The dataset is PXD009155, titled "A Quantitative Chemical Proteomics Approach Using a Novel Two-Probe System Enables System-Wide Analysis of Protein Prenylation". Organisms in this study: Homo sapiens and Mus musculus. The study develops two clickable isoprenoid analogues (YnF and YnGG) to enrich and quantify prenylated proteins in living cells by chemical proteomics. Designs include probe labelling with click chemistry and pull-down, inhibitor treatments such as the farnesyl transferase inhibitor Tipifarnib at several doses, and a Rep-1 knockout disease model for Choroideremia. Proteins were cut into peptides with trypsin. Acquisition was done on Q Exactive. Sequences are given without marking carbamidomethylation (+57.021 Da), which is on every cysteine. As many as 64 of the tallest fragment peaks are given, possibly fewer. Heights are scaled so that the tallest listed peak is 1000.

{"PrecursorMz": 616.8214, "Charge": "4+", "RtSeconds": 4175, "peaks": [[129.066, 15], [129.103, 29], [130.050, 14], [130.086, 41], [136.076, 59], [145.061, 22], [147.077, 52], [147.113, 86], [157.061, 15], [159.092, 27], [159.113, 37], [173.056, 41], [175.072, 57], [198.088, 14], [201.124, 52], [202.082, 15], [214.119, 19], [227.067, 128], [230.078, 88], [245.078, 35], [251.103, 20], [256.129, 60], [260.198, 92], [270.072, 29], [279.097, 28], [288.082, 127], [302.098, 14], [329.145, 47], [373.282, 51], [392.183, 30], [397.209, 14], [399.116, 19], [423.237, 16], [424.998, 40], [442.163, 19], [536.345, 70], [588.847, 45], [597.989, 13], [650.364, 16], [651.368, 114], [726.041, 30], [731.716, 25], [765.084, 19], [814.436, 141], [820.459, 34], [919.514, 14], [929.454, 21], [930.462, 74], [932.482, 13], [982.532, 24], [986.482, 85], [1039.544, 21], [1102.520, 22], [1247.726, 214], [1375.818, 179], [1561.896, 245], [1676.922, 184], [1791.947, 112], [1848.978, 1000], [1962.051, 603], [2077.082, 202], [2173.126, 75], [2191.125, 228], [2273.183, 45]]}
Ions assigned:
y16 1848.978
y17 1962.051
y13 1561.896
y19 2191.125
y11 1247.726
y18 2077.082
y14 1676.922
y12 1375.818
internal-GDD 288.082
y15 1791.947
internal-ND 230.078
y19-H2O 2173.126
b3-H2O 256.129
b2 175.072
a2 147.077
internal-VND 329.145
y10 2+ 588.847
y20-NH3 2273.183
internal-GD 173.056
y7 820.459
imm W 159.092
internal-GD-CO 145.061
internal-VN 214.119
y3 423.237
y5 650.364
internal-ND-CO 202.082
b2-H2O 157.061
y15 3+ 597.989
ID: SSVNDIGDDWKATRVGINIFTR
Chance of being right: 99%
Intensity explained: 71% | Source protein: Avidin (AVD, P02701) | Order not shown by the fragments: T13-V15, G16-I17, N18-I19, F20-R22